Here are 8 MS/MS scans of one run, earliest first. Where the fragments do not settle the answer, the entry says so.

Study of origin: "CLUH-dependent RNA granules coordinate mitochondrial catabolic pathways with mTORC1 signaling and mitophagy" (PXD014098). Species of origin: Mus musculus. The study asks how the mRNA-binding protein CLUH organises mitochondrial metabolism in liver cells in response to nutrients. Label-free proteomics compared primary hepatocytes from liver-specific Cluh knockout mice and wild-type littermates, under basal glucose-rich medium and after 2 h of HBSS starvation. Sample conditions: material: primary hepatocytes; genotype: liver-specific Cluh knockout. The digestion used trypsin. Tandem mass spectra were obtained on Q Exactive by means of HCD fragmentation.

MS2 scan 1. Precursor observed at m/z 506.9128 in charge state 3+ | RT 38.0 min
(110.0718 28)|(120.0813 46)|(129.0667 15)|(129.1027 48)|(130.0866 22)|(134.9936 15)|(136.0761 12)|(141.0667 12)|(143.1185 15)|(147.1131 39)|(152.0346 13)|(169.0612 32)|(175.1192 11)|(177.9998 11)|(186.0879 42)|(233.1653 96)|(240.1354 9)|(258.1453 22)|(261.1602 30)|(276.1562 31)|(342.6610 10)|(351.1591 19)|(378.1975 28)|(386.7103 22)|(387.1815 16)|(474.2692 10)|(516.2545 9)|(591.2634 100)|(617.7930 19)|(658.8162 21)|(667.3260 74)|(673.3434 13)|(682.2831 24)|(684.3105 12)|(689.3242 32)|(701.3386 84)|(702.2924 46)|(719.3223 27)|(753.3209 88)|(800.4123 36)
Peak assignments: {"y(1) +K": 147.11, "y(2) +E": 276.16, "y(5) +GEE": 591.26, "y(6) +Q": 719.32, "y(10)^2+": 617.79, "y(11)^2+ +V": 667.33, "b(2) +GQ": 186.09, "b(6)": 701.34, "b(7) +V": 800.41, "y(1)-18": 129.10, "y(1)-17": 130.09, "y(2)-18": 258.15, "y(6)-17": 702.29, "y(6)-18^2+": 351.16, "y(11)-17^2+": 658.82, "b(2)-17": 169.06, "b(6)-17": 684.31, "b(6)-17^2+": 342.66, "a(6)": 673.34}
Hits:
- GQVRMEVQGEEEK (very strong, 99%)
Calculated monoisotopic mass: 1517.7144 Da | Precursor mass error: +1.4 ppm

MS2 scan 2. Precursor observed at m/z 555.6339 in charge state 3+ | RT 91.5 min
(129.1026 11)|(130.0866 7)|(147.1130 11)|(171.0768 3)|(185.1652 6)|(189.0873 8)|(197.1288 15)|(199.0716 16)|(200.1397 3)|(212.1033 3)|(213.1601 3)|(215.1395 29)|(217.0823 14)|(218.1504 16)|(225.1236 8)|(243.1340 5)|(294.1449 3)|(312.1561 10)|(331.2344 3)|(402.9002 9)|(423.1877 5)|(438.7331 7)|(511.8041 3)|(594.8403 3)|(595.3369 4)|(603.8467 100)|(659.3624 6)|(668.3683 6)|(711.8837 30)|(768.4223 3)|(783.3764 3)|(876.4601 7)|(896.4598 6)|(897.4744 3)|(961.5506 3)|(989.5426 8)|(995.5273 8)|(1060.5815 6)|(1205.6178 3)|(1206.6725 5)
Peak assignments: {"y(1) +K": 147.11, "y(2) +A": 218.15, "y(3) +I": 331.23, "y(9)^2+": 511.80, "y(11)^2+ +PS": 603.85, "y(12)^2+ +E": 668.37, "y(13)^2+ +S": 711.88, "y(14)^2+ +L": 768.42, "b(2) +EL": 243.13, "y(1)-18": 129.10, "y(1)-17": 130.09, "y(2)-18": 200.14, "y(11)-18^2+": 594.84, "y(11)-17^2+": 595.34, "y(12)-18^2+": 659.36, "b(2)-18": 225.12, "b(3)-18": 312.16, "a(2)": 215.14, "internal ST-18": 171.08, "internal ST": 189.09, "internal SE-18": 199.07, "internal SE": 217.08}
Hits:
- ELSEPSSTRIYAIAK (very strong, 99%)
Calculated monoisotopic mass: 1663.8781 Da | Precursor mass error: +1.1 ppm

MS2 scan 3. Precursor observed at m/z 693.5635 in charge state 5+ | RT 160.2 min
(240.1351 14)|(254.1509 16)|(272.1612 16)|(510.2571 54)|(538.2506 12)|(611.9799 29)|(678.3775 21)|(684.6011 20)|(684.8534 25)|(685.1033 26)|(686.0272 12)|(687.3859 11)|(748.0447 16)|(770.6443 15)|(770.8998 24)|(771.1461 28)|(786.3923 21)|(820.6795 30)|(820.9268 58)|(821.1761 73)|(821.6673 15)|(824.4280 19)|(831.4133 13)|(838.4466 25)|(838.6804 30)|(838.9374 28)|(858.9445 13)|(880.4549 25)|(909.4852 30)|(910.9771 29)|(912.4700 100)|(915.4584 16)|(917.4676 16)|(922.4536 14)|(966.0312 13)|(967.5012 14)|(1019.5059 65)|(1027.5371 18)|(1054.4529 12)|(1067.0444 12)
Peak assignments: {"y(4)": 538.25, "y(8)": 922.45, "y(9) +P": 1019.51, "y(9)^2+": 510.26, "y(18)^3+": 686.03, "y(19)^3+ +W": 748.04, "y(20)^3+ +D": 786.39, "y(24)^3+": 912.47, "b(3) +LAS": 272.16, "b(3)-18": 254.15}
Hits:
- LASLSEKPPAIDWAYYRANVAKPGLVDDFEK (strong, 90%)
Calculated monoisotopic mass: 3462.7824 Da | Precursor mass error: -0.4 ppm

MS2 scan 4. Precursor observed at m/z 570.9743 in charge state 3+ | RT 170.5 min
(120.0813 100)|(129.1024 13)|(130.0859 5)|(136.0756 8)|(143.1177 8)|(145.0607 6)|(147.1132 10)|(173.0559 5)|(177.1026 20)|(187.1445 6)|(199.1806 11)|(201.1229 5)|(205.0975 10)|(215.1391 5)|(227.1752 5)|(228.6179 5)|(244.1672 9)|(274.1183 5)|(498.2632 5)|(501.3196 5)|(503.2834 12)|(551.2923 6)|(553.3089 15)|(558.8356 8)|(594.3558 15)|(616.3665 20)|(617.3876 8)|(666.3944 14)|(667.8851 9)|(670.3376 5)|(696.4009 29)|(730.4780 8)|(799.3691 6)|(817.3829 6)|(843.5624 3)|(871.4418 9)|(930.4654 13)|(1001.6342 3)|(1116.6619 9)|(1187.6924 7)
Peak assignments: {"y(1) +K": 147.11, "y(5)": 617.39, "y(6) +L": 730.48, "y(7) +L": 843.56, "y(9) +GT": 1001.63, "y(9)^2+": 501.32, "y(10) +D": 1116.66, "y(10)^2+": 558.84, "y(11) +A": 1187.69, "y(11)^2+": 594.36, "y(12)^2+ +F": 667.89, "y(13)^2+ +G": 696.40, "b(2) +DG": 173.06, "y(1)-18": 129.10, "y(1)-17": 130.09, "a(2)": 145.06, "internal GF-28": 177.10, "internal TL-28": 187.14, "internal LL-28": 199.18, "internal GF": 205.10, "internal TL": 215.14, "internal LL": 227.18, "Imm-F": 120.08}
Hits:
- DGFGFADGTLLQLTKK (very strong, 99%)
Calculated monoisotopic mass: 1709.8988 Da | Precursor mass error: +1.3 ppm

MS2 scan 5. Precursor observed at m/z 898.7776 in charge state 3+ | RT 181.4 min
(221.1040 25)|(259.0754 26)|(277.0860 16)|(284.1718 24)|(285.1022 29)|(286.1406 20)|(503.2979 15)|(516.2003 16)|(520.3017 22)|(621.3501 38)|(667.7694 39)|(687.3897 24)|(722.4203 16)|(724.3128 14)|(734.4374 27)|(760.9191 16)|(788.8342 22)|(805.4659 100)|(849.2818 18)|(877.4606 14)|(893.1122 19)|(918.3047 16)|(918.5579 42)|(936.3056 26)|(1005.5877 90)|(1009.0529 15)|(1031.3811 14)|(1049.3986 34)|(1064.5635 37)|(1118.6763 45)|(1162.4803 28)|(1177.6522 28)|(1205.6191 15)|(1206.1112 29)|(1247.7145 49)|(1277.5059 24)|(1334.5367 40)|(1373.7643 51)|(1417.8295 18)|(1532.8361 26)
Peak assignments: {"y(2) +HK": 284.17, "y(4) +HV": 520.30, "y(5) +T": 621.35, "y(6) +I": 734.44, "y(7) +A": 805.47, "y(8) +I": 918.56, "y(9) +S": 1005.59, "y(9)^2+": 503.30, "y(10) +L": 1118.68, "y(11) +E": 1247.71, "y(13) +GL": 1417.83, "y(14) +D": 1532.84, "y(19)^2+": 1009.05, "y(22)^2+ +DYD": 1205.62, "b(2) +M(+15.99)H": 285.10, "b(7)": 849.28, "b(8) +S": 936.31, "b(9) +L": 1049.40, "b(10) +L": 1162.48, "b(11) +D": 1277.51, "b(12) +G": 1334.54, "b(12)^2+": 667.77, "b(13)^2+ +L": 724.31, "b(14)^2+ +E": 788.83, "b(2)-64": 221.10, "b(8)-18": 918.30, "b(9)-18": 1031.38, "b(9)-18^2+": 516.20, "prec-17^3+": 893.11, "internal LDG": 286.14, "y(22)^2+ isotope": 1206.11}
Hits:
- M(+15.99)HDYDGNSLLDGLELSIAITHVHK (very strong, 99%)
Calculated monoisotopic mass: 2693.3119 Da | Precursor mass error: -0.4 ppm

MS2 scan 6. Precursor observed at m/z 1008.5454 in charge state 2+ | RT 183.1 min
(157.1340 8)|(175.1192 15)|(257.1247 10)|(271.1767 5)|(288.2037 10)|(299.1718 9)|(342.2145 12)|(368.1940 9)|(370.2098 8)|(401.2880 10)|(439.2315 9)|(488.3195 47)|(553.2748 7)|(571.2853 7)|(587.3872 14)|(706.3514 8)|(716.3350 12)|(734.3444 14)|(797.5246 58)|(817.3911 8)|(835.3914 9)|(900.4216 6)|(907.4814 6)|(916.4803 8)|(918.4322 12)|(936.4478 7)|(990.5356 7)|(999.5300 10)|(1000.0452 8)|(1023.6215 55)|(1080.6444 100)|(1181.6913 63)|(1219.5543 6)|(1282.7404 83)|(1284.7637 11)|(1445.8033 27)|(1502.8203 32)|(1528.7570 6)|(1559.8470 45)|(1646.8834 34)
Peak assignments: {"y(1) +R": 175.12, "y(2) +L": 288.20, "y(3) +L": 401.29, "y(4) +S": 488.32, "y(5) +V": 587.39, "y(7) +PL": 797.52, "y(9) +PE": 1023.62, "y(10) +G": 1080.64, "y(11) +T": 1181.69, "y(12) +T": 1282.74, "y(13) +Y": 1445.80, "y(14) +G": 1502.82, "y(15) +G": 1559.85, "y(16) +S": 1646.88, "y(19)^2+ +GGA": 916.48, "b(4)": 299.17, "b(5) +A": 370.21, "b(8) +SGG": 571.29, "b(9) +Y": 734.34, "b(10) +T": 835.39, "b(11) +T": 936.45, "b(14) +GPE": 1219.55, "b(17) +PLV": 1528.76, "y(2)-17": 271.18, "y(19)-18^2+": 907.48, "b(6)-18": 439.23, "b(8)-18": 553.27, "b(9)-18": 716.34, "b(10)-18": 817.39, "b(11)-18": 918.43, "a(2)": 157.13, "a(5)": 342.21, "a(9)": 706.35, "prec-18^2+": 999.53}
Hits:
- ALGGASGGYTTGPEPLVSLLR (very strong, 99%)
Calculated monoisotopic mass: 2015.0688 Da | Precursor mass error: +3.7 ppm

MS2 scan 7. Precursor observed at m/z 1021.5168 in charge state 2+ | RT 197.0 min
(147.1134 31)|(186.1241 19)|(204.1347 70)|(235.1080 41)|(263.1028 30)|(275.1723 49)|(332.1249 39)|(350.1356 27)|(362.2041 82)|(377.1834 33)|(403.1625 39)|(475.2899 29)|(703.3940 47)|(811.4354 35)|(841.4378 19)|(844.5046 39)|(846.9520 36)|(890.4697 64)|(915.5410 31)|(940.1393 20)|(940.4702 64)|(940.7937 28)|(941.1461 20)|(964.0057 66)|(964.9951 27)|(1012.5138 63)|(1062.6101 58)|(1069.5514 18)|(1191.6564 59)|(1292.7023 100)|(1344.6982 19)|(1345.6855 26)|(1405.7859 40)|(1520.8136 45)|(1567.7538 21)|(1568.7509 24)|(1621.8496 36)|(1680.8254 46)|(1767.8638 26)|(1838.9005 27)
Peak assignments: {"y(1) +K": 147.11, "y(2) +G": 204.13, "y(3) +A": 275.17, "y(4) +S": 362.20, "y(5) +L": 475.29, "y(9)": 844.50, "y(10) +A": 915.54, "y(11) +F": 1062.61, "y(12) +E": 1191.66, "y(13) +T": 1292.70, "y(14) +L": 1405.79, "y(14)^2+": 703.39, "y(15) +D": 1520.81, "y(16) +T": 1621.85, "y(16)^2+": 811.44, "y(17)^2+ +A": 846.95, "y(18)^2+ +S": 890.47, "y(19)^2+ +F": 964.01, "b(2) +DF": 263.10, "b(3) +S": 350.14, "b(15)": 1567.75, "b(16) +L": 1680.83, "b(17) +S": 1767.86, "b(18) +A": 1838.90, "y(2)-18": 186.12, "b(3)-18": 332.12, "b(4)-18": 403.16, "a(2)": 235.11, "prec-18^2+": 1012.51, "b(15) isotope": 1568.75}
Hits:
- DFSATDLTEFAARAALSAGK (very strong, 99%)
Calculated monoisotopic mass: 2041.0116 Da | Precursor mass error: +3.6 ppm

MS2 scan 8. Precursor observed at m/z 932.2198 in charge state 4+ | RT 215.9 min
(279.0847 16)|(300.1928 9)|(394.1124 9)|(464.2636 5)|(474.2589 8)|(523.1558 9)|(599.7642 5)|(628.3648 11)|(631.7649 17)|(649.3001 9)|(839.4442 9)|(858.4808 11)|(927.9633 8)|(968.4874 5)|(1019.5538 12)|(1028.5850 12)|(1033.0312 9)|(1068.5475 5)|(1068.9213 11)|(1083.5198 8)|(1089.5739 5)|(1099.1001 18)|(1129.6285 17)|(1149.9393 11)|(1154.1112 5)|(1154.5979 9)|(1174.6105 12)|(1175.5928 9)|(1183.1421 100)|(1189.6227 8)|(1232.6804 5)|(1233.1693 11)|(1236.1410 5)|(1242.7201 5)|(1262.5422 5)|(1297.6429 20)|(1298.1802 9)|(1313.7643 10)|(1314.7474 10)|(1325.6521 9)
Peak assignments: {"y(8)": 858.48, "y(10) +GL": 1028.59, "y(11) +T": 1129.63, "y(12) +I": 1242.72, "y(13) +A": 1313.76, "y(21)^2+": 1099.10, "y(23)^2+ +PA": 1183.14, "y(24)^2+ +V": 1232.68, "y(29)^3+": 1019.55, "y(32)^3+ +DEF": 1149.94, "b(2) +M(+15.99)M": 279.08, "b(3) +D": 394.11, "b(4) +E": 523.16, "b(10)^2+": 631.76, "prec-17^4+": 927.96, "internal VNIH": 464.26}
Hits:
- M(+15.99)MDEFEVNIHVPAPELQSDTIAITGLAANLDRAK (weak, 55%)
- MM(+15.99)DEFEVNIHVPAPELQSDTIAITGLAANLDRAK (very weak, 35%)
These differ only in where the modification sits.